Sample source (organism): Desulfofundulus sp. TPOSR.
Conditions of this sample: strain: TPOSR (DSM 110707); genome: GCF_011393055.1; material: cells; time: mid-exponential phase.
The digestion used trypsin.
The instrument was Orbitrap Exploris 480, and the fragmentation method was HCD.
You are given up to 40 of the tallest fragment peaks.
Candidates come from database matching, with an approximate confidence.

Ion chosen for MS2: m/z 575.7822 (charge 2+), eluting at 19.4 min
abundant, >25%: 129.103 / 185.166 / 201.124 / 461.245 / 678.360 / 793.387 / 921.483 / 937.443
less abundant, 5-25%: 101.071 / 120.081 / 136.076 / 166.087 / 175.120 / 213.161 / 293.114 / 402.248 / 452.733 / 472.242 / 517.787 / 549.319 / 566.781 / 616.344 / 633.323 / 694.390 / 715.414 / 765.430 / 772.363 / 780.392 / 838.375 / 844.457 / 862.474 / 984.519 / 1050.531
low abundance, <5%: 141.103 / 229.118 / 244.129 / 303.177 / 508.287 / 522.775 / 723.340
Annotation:
  175.120 y1 +R
  633.323 y5
  780.392 y6 +F
  101.071 a1
  566.781 p-H2O++
  120.081 Imm-F
Peptide: QNQFSELER
How sure: 55%
Neutral mass: 1149.550 Da